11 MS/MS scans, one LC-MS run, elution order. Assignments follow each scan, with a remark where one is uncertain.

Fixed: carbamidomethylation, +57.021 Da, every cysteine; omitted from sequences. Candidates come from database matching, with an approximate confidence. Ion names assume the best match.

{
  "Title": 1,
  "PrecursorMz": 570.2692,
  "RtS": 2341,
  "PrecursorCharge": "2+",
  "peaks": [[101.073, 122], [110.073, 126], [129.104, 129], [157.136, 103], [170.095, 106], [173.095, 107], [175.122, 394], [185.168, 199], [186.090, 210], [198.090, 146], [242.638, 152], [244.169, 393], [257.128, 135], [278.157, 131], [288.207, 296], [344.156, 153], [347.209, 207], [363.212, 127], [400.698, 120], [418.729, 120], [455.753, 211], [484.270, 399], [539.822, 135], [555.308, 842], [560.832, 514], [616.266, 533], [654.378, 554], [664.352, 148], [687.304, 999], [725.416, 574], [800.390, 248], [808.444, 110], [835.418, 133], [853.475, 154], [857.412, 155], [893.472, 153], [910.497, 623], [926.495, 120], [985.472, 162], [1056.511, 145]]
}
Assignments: y1 at 175.122, y2 at 288.207, y6 at 664.352, y8 at 835.418
Rank 1: DSTGNGFGDLR as its M+1 isotope
Confidence: medium
Neutral mass: 1138.524 Da (M+1 peak)

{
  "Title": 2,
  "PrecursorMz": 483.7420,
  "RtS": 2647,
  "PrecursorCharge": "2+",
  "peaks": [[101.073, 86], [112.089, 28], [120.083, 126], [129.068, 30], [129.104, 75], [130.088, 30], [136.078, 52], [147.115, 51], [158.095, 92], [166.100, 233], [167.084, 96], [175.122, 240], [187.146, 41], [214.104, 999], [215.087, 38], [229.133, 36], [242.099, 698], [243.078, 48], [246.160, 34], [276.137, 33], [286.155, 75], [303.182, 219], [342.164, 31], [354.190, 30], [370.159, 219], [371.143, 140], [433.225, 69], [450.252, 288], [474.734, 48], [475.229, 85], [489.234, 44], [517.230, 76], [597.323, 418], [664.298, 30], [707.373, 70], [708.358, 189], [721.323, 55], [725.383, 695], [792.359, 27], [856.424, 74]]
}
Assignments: imm. Q at 101.073, imm. R-NH3 at 112.089, imm. F at 120.083, y1-NH3 at 158.095, y1 at 175.122, y2-NH3 at 286.155, y2 at 303.182, y3-NH3 at 433.225, y3 at 450.252, prec-H2O++ at 474.734, prec-NH3++ at 475.229, a5 at 489.234, b5 at 517.230, b6 at 664.298, b7 at 792.359
Rank 1: VSNDTFQR
Confidence: very low
Neutral mass: 965.469 Da

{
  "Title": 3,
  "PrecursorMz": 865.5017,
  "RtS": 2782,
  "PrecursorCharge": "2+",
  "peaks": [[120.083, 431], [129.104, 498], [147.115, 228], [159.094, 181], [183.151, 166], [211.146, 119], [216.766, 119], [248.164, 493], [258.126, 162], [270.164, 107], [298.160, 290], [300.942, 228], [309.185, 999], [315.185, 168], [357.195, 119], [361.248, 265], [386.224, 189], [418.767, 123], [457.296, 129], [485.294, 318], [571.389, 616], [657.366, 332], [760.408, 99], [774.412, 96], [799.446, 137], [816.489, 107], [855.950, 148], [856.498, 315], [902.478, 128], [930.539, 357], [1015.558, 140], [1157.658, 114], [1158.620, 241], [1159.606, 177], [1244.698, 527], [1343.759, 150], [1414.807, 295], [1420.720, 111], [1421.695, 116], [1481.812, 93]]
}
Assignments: y1-H2O at 129.104, y1 at 147.115, imm. W at 159.094, int PL-CO at 183.151, int PL at 211.146, y2 at 248.164, int WA at 258.126, b2-NH3 at 298.160, b2 at 315.185, int WAV at 357.195, y3 at 361.248, b3 at 386.224, y4-NH3 at 457.296, b4 at 485.294, y5 at 571.389, b7 at 799.446, y8 at 816.489, prec-NH3++ at 856.498, y9 at 930.539, y11 at 1157.658, b11 at 1158.620, y12 at 1244.698, y13 at 1343.759, y14 at 1414.807, b14 at 1481.812
Rank 1: KWAVSNINSGTPLLTK as its M+1 isotope
Confidence: high
Calculated monoisotopic mass: 1727.9570 Da; Species: Brochothrix thermosphacta; Neutral mass: 1728.989 Da (M+1 peak); Residues whose order the peaks leave open: K1-W2, N6-I7, S9-T11, P12-L13

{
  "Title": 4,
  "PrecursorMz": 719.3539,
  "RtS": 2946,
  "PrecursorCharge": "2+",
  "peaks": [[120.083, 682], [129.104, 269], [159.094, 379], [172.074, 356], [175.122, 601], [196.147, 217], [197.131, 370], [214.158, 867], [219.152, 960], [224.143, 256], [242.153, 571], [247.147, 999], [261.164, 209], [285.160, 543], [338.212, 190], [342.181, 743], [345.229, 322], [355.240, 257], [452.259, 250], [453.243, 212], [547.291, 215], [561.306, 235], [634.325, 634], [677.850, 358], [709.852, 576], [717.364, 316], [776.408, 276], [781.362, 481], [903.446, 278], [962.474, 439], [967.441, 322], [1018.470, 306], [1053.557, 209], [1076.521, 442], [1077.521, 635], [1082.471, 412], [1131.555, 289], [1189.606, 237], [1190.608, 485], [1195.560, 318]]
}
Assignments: imm. W at 159.094, y1 at 175.122, a2 at 214.158, b2-H2O at 224.143, b2 at 242.153, b3-NH3 at 338.212, y3 at 345.229, b3 at 355.240, b4-H2O at 452.259, b4-NH3 at 453.243, y5 at 547.291, y6 at 634.325, prec-H2O++ at 709.852, y7-CH4SO at 717.364, y7 at 781.362, y8-CH4SO at 903.446, y8 at 967.441, y9-CH4SO at 1018.470, y9 at 1082.471, y10-CH4SO at 1131.555, y10 at 1195.560
Rank 1: QLLDWM[Oxidation]SSDVAR as its M+1 isotope
Confidence: high
Calculated monoisotopic mass: 1435.6766 Da; Species: Brochothrix thermosphacta; Neutral mass: 1436.693 Da (M+1 peak); Residues whose order the peaks leave open: Q1-L2, S8-D9, V10-A11

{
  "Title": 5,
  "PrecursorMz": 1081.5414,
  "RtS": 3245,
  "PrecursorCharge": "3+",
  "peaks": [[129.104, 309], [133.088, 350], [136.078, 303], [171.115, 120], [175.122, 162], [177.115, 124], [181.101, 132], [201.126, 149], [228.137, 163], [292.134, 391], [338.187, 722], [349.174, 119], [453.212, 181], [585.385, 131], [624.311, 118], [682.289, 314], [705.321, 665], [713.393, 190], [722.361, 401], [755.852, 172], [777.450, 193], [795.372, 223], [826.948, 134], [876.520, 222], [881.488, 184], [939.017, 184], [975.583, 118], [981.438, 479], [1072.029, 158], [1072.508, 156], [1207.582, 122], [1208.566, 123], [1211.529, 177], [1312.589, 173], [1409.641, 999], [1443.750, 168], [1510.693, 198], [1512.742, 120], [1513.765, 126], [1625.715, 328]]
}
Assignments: imm. Y at 136.078, int GL at 171.115, y1 at 175.122, int IN at 228.137, b2 at 292.134, y2 at 338.187, y3 at 453.212, y5 at 682.289, y12++ at 705.321, y13++ at 755.852, b6 at 777.450, y6 at 795.372, b7 at 876.520, b8 at 975.583, y8 at 981.438, y10 at 1211.529, y11 at 1312.589, y12 at 1409.641, y13 at 1510.693, y14 at 1625.715
Rank 1: YQKPLFVVEN[Deamidated]GLGAVDTPTETGEINDDYR as its M+1 isotope
Confidence: medium
Other possibilities: YQKPLFVVENGLGAVDTPTETGEINDDYR as its M+2 isotope [very low]
Deamidation and a 13C precursor both add about 1 Da.
Neutral mass: 3241.602 Da (M+1 peak)

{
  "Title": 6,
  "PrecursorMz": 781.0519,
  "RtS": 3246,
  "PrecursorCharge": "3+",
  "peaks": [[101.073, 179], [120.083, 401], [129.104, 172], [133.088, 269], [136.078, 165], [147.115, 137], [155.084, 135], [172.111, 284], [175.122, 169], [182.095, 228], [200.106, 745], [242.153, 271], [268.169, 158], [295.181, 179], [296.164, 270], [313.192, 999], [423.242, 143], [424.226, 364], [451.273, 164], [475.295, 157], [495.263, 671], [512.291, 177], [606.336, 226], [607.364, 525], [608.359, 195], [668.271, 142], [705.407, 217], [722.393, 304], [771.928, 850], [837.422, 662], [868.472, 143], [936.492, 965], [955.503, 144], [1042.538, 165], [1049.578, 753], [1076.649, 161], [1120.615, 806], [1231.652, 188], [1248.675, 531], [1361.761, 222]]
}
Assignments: imm. F at 120.083, y1-H2O at 129.104, imm. Y at 136.078, y1 at 147.115, y5 at 475.295, y6 at 606.336, y7 at 705.407, y8 at 868.472, y9 at 955.503, y10 at 1042.538
Rank 1: GKFEDDSLGTFTSSYVMGSAIK as its M+1 isotope
Confidence: fairly high
Calculated monoisotopic mass: 2339.0991 Da; Neutral mass: 2340.134 Da (M+1 peak); Residues whose order the peaks leave open: G1-T12, G18-I21

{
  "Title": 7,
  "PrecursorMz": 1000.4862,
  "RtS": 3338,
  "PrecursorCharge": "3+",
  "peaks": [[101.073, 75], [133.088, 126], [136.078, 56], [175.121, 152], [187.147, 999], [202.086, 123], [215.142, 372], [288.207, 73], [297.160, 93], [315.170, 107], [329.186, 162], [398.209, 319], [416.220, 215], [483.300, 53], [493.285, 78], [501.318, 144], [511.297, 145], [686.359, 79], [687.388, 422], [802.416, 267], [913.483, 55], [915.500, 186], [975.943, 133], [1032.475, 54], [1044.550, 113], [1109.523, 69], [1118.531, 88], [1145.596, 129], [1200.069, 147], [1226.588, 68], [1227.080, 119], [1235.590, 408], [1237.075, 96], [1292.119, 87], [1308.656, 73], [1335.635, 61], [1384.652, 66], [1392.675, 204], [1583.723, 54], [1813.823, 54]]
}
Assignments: imm. Y at 136.078, y1 at 175.121, a2 at 187.147, int NS at 202.086, b2 at 215.142, y2 at 288.207, int INS-H2O at 297.160, int INS at 315.170, b3 at 329.186, b4-H2O at 398.209, b4 at 416.220, y4 at 501.318, b5-H2O at 511.297, y6 at 687.388, y7 at 802.416, y8 at 915.500, y16++ at 975.943, y17++ at 1032.475, y9 at 1044.550, y19-H2O++ at 1109.523, y19++ at 1118.531, y10 at 1145.596, y20++ at 1200.069, y21-H2O++ at 1226.588, y21-NH3++ at 1227.080, y21++ at 1235.590, y22++ at 1292.119, y11 at 1308.656, y23++ at 1335.635, y24++ at 1392.675, y13 at 1583.723, y15 at 1813.823
Rank 1: TINSIAYTAIHTECDYTELDGENVLR as its M+1 isotope
Confidence: high
Calculated monoisotopic mass: 2997.4026 Da; Species: Brochothrix thermosphacta; Neutral mass: 2998.437 Da (M+1 peak); Residues whose order the peaks leave open: T1-I2, T8-A9, T12-E13, C14-D15, G21-E22, N23-V24

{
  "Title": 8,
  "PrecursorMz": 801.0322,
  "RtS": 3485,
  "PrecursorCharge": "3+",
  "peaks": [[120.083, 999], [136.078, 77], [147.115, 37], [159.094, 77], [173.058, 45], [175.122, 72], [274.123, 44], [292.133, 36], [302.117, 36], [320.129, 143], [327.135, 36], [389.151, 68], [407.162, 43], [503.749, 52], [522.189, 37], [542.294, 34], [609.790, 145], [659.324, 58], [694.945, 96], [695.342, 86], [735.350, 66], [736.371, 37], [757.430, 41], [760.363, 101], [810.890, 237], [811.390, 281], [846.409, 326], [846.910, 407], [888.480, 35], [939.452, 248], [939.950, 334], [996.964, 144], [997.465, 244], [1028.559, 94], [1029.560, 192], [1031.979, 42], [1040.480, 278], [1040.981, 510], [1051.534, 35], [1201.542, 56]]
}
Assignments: imm. F at 120.083, imm. Y at 136.078, imm. W at 159.094, b2 at 173.058, y1 at 175.122, a3 at 292.133, b3-H2O at 302.117, b3 at 320.129, b4-H2O at 389.151, b4 at 407.162, y7++ at 503.749, b5 at 522.189, y9++ at 609.790, y10++ at 659.324, y5 at 735.350, y12++ at 760.363, y13++ at 810.890, y13++ isotope at 811.390, y14++ at 846.409, y14++ isotope at 846.910, y15++ at 939.452, y15++ isotope at 939.950, y16++ at 996.964, y16++ isotope at 997.465, y17++ at 1040.480, y17++ isotope at 1040.981, y9-NH3 at 1201.542
Rank 1: DGFSDWATMAVPDRDSYYFR as its M+2 isotope
Confidence: high
Calculated monoisotopic mass: 2398.0324 Da; Neutral mass: 2400.075 Da (M+2 peak); Residues whose order the peaks leave open: D1-G2, M9-A10, P12-D13, R14-D15, S16-F19

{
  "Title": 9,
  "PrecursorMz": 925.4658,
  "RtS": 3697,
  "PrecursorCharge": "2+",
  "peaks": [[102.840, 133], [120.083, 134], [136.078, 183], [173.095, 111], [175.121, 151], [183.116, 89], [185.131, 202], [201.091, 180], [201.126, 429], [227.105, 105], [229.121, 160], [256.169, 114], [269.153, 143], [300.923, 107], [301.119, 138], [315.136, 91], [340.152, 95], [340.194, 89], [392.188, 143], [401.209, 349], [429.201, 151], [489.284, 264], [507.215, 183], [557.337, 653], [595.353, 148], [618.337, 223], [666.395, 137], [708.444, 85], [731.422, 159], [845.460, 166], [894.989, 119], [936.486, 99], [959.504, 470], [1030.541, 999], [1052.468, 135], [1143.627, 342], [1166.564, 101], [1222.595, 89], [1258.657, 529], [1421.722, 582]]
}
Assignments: imm. Y at 136.078, a2 at 173.095, y1 at 175.121, int IA at 185.131, b2 at 201.091, int N[Deamidated]L-CO at 201.126, int N[Deamidated]L at 229.121, int N[Deamidated]LY at 392.188, a4 at 401.209, b4 at 429.201, y4 at 489.284, int N[Deamidated]LYD at 507.215, y7 at 845.460, y8 at 959.504, y9 at 1030.541, y10 at 1143.627, y11 at 1258.657, y12 at 1421.722
Rank 1: AEN[Deamidated]LYDIANNLESNLR
Confidence: low
Other possibilities: AENLYDIANNLESNLR as its M+1 isotope [very low]
Deamidation and a 13C precursor both add about 1 Da.
Neutral mass: 1848.917 Da

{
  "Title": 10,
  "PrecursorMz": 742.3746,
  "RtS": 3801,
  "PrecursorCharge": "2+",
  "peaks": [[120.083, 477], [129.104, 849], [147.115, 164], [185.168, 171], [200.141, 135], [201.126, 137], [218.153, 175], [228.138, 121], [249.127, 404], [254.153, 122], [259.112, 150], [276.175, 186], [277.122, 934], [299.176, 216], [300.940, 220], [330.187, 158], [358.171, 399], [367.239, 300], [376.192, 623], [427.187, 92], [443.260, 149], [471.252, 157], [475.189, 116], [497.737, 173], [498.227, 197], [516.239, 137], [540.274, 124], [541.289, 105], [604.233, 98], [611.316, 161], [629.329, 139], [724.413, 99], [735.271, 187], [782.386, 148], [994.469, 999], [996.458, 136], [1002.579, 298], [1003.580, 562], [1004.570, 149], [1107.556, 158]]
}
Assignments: imm. F at 120.083, y1-H2O at 129.104, y1 at 147.115, a2 at 249.127, b2-H2O at 259.112, b2 at 277.122, b3 at 376.192, int PDFD at 475.189, y8++ at 497.737, int PDFDE at 604.233, int PDFDEM at 735.271, y6 at 782.386, y8 at 994.469, y9 at 1107.556
Rank 1: EFVIPDFDEMIK as its M+1 isotope
Confidence: fairly high
Calculated monoisotopic mass: 1481.7112 Da; Neutral mass: 1482.735 Da (M+1 peak); Residues whose order the peaks leave open: E1-F2, P5-D6, F7-I11

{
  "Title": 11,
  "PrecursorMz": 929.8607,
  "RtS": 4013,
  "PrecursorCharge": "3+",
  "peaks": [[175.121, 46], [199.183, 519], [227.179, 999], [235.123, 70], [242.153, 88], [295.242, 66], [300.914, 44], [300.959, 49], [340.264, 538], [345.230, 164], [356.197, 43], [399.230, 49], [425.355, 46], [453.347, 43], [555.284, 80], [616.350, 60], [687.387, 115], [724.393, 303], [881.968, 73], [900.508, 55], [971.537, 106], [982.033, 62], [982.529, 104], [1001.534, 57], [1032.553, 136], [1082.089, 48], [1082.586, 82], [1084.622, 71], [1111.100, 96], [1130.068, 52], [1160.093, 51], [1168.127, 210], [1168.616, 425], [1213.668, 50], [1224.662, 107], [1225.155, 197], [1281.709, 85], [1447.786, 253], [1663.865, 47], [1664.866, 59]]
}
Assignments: y1 at 175.121, a2 at 199.183, b2 at 227.179, int PH at 235.123, b3 at 340.264, y3 at 345.230, int ANVA at 356.197, int LLN[Deamidated]G at 399.230, a4 at 425.355, b4 at 453.347, y6 at 616.350, y7 at 687.387, y14++ at 724.393, y17++ at 881.968, b17-NH3++ at 900.508, y10 at 971.537, y19++ at 982.033, y19++ isotope at 982.529, y20++ at 1032.553, y21++ at 1082.089, y21++ isotope at 1082.586, y11 at 1084.622, y12 at 1213.668, y24++ at 1224.662, y24++ isotope at 1225.155, y14 at 1447.786, y16 at 1663.865, y16 isotope at 1664.866
Rank 1: ILLLN[Deamidated]GVTSIVTDPHEIANVAGVDGIR
Confidence: fairly high
Calculated monoisotopic mass: 2786.5178 Da; Mass error: +15.2 ppm; Neutral mass: 2786.560 Da; Residues whose order the peaks leave open: N5-G6, S9-I10, T12-D13, P14-H15, A18-V20, G22-D24, G25-I26

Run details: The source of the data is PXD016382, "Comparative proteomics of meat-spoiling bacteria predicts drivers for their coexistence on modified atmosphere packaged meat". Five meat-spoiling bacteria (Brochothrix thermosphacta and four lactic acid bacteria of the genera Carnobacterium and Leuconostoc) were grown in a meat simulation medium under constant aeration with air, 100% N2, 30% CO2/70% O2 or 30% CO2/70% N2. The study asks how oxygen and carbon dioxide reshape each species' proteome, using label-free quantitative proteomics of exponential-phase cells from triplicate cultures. Recorded for this sample: material: bacterial cells; medium: meat simulation medium; time: exponential growth phase. Digest: trypsin. Peptides were fragmented with HCD and the spectra were recorded on Q Exactive HF-X.